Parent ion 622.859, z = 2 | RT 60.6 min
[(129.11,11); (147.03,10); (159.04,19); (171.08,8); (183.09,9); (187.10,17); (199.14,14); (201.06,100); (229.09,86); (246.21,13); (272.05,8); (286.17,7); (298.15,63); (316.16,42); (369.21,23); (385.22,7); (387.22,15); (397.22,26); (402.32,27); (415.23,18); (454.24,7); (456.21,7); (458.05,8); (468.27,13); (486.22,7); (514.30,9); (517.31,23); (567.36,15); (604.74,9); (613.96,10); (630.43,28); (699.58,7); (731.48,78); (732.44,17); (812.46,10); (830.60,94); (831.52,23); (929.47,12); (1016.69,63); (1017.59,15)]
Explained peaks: 201.06 = a(2), 830.60 = y(8), 229.09 = b(2), 731.48 = y(7), 1016.69 = y(10), 298.15 = b(3)-H2O, 316.16 = b(3), 630.43 = y(6), 402.32 = y(4), 397.22 = b(4)-H2O, 831.52 = y(8) iso1, 517.31 = y(5), 415.23 = b(4), 732.44 = y(7) iso1, 1017.59 = y(10) iso1, 387.22 = a(4), 246.21 = y(2), 929.47 = y(9), 129.11 = y(1)-H2O, 613.96 = p-H2O^2, 812.46 = y(8)-H2O, 147.03 = y(1), 514.30 = b(5), 486.22 = a(5), 456.21 = y(9)-H2O^2, 385.22 = y(4)-NH3
Possible peptides:
1. VESVVTIDGVVK (0.99)
Formula: C55H97N13O19 | Calculated mass: 1243.7024 Da | Bond coverage: 9 of 11 | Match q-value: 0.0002 | Order taken from the database: V1-E2, G9-V10

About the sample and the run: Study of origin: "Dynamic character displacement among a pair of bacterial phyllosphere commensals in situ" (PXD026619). The study's record names Rhizobium sp. Leaf68 and Sphingomonas sp. Leaf257. The enzyme used for digestion was trypsin. Acquisition details: instrument Orbitrap Fusion, fragmentation HCD. Fragment m/z values are accurate only to about 0.5.